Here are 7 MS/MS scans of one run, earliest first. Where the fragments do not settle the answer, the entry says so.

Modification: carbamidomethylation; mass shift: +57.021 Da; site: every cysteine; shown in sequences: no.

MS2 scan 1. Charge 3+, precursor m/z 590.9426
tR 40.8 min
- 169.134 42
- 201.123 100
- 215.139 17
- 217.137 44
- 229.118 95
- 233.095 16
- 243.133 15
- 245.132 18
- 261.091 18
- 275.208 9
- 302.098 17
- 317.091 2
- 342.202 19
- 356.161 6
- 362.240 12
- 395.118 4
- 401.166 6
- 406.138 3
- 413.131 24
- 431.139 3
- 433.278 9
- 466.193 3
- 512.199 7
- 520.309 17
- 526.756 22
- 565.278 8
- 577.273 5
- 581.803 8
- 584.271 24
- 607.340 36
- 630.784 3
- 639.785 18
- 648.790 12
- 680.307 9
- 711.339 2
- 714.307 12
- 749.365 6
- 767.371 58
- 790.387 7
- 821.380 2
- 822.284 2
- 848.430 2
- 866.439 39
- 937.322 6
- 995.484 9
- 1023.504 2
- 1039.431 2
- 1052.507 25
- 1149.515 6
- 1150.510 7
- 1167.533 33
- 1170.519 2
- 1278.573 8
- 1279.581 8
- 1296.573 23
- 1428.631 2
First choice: MAALSEDGRYGLNCGR isolated at M+1
Estimated probability: 0.65
Next best: another sequence or form (confidence 0.35)
Marked peaks: y10 = 1167.53; y9 = 1052.51; y10^2 = 584.27; y11 = 1296.57; y9^2 = 526.76; y11-H2O^2 = 639.79; int EDG = 302.10; y11^2 = 648.79; y8 = 995.48; y11-H2O isotope = 1279.58; y11-H2O = 1278.57; y10-NH3 = 1150.51; y10-H2O = 1149.52

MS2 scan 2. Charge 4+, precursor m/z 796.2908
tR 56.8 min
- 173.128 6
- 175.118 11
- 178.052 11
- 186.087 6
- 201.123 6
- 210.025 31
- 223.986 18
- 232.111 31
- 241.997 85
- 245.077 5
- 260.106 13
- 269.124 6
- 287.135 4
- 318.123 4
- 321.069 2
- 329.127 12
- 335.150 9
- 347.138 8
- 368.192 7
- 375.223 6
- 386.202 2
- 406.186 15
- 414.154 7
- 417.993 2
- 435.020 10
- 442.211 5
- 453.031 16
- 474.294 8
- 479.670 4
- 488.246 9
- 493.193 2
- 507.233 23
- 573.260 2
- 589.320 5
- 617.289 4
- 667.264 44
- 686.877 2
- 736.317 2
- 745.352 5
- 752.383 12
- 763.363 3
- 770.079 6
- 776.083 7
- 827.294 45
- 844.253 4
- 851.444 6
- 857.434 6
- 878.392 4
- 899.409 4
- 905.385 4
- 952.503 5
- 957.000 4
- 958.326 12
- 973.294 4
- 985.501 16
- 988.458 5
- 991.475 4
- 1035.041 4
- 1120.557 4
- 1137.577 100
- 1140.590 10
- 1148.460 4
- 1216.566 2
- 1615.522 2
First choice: CVSLEQTCDGVDHCGDGSDEMCCTACR isolated at M+3
Estimated probability: 0.85
Next best: another sequence or form (confidence 0.15)
Marked peaks: y6 = 827.29; y5 = 667.26; a2 = 232.11; y4 = 507.23; y3 = 406.19; b2 = 260.11; b3-H2O = 329.13; y7 = 958.33; y1 = 175.12; y2 = 335.15; b3 = 347.14; y6^2 = 414.15; b4-H2O = 442.21; y7^2 = 479.67; y2-NH3 = 318.12

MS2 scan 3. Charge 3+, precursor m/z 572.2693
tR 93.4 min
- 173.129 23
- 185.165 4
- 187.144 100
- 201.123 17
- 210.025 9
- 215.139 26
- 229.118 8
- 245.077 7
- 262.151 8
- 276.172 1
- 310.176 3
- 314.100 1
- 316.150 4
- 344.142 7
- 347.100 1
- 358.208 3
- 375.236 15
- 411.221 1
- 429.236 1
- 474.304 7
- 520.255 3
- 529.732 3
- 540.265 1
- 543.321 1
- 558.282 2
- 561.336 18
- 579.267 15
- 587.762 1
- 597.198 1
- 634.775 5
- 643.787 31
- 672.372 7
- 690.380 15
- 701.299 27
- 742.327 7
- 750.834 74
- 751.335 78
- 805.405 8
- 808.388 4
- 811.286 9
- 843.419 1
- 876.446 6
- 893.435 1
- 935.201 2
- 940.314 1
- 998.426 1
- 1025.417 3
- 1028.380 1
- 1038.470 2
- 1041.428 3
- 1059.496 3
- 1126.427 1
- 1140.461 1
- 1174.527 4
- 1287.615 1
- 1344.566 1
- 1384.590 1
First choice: unassigned

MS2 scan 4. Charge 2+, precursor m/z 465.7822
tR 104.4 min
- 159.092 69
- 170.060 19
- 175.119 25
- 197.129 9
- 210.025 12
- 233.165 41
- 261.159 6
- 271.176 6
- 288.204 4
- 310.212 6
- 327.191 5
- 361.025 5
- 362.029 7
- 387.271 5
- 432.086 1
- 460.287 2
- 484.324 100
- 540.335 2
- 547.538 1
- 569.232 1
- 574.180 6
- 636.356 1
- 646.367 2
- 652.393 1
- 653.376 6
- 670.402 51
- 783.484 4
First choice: FLWPVLR
Estimated probability: 0.99
Marked peaks: y4 = 484.32; imm(W) = 159.09; y5 = 670.40; a2 = 233.17; y1 = 175.12; int PV = 197.13; b2 = 261.16; int PVL = 310.21; y5-NH3 = 653.38; y2-NH3 = 271.18; y3 = 387.27; y5-NH3^2 = 327.19; y2 = 288.20; y6 = 783.48

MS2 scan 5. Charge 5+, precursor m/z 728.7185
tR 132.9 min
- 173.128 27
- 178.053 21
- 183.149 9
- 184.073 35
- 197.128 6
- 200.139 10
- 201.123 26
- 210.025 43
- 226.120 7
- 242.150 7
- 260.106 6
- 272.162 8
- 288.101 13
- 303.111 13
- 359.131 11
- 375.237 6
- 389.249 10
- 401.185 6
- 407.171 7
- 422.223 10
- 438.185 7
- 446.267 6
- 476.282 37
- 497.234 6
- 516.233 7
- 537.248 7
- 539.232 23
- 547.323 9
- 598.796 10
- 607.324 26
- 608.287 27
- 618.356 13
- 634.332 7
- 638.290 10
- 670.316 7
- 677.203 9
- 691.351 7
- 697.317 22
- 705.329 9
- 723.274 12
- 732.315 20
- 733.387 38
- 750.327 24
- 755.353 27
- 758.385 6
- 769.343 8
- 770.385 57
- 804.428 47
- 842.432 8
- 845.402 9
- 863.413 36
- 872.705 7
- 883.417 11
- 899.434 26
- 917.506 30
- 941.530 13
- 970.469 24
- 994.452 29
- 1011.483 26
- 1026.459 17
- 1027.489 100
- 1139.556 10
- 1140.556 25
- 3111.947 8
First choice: MPQASFQEMGGMVDKIVATVAPCCSGDMVTCMK isolated at M+3
Estimated probability: 0.50
Next best: MPQASFQ(+0.98)EMGGMVDKIVATVAPCCSGDMVTCMK isolated at M+2 (confidence 0.05); another sequence or form (confidence 0.45)
Marked peaks, assuming the first: b19^2 = 1011.48; y4 = 539.23; y12^2 = 723.27; y6 = 769.34; y3 = 438.19

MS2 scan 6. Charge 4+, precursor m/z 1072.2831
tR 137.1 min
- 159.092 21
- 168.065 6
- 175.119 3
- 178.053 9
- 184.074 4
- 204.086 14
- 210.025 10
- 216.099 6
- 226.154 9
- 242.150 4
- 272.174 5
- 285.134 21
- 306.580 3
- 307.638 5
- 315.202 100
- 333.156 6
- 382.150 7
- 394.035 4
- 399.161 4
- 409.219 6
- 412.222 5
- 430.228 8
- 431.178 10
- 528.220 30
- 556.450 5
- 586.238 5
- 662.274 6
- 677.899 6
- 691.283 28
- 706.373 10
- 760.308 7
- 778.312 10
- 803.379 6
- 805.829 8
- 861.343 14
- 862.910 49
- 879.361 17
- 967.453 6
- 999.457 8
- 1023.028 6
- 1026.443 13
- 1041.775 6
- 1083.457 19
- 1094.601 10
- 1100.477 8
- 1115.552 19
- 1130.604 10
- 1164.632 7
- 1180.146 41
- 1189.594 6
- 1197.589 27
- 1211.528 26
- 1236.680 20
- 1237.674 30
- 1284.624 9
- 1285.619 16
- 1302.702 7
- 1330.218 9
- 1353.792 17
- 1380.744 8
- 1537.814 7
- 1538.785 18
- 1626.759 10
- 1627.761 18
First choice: HFDGAYSTFGQGSGNTWLTAFVLRSFGKAQSFIYIDPAK isolated at M+1
Estimated probability: 0.80
Next best: another sequence or form (confidence 0.20)
Marked peaks: y3 = 315.20; y21^2 = 1180.15; b5 = 528.22; b6 = 691.28; b11 = 1211.53; imm(W) = 159.09; b2 = 285.13; y22^2 = 1236.68; b10 = 1083.46; b8 = 879.36; b8-H2O = 861.34; b9 = 1026.44; b7 = 778.31; b8-H2O^2 = 431.18; y6 = 706.37; y12 = 1380.74; y4 = 430.23; b16-NH3^2 = 805.83; y28^2 = 1537.81; b3-H2O = 382.15; b7-H2O = 760.31; int NT = 216.10; int FGQ = 333.16; y4-H2O = 412.22

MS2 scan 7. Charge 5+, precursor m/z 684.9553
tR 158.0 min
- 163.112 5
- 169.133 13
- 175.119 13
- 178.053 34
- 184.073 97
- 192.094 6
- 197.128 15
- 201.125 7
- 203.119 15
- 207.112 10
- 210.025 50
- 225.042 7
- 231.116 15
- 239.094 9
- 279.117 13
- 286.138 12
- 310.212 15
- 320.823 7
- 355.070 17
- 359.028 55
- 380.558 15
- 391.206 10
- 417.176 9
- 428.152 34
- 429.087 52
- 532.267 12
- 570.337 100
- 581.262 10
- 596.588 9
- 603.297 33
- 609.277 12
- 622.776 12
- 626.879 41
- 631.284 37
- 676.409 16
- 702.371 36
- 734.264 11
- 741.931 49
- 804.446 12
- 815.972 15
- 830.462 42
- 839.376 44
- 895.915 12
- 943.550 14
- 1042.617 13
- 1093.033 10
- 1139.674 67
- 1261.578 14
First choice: TPEDIRDGFTEMLGDLFMVLPVIKVAGYHR isolated at M+1
Estimated probability: 0.90
Marked peaks: y10^2 = 570.34; y10 = 1139.67; y13^2 = 741.93; b15^2 = 839.38; y7 = 830.46; y11^2 = 626.88; b11^2 = 631.28; y6 = 702.37; y5 = 603.30; y12^2 = 676.41; int MV = 231.12; int MV-CO = 203.12; y10^3 = 380.56; int PV = 197.13; int VLP = 310.21; y8 = 943.55; b11 = 1261.58; y1 = 175.12; int PV-CO = 169.13; int FM = 279.12; y9 = 1042.62; y4 = 532.27; b16^2 = 895.92; int LGD = 286.14; b11-NH3^2 = 622.78

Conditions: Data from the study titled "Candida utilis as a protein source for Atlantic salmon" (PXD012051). The sample was obtained from Salmo salar. The proteins underwent trypsin digestion. Tandem mass spectra were obtained on Q Exactive.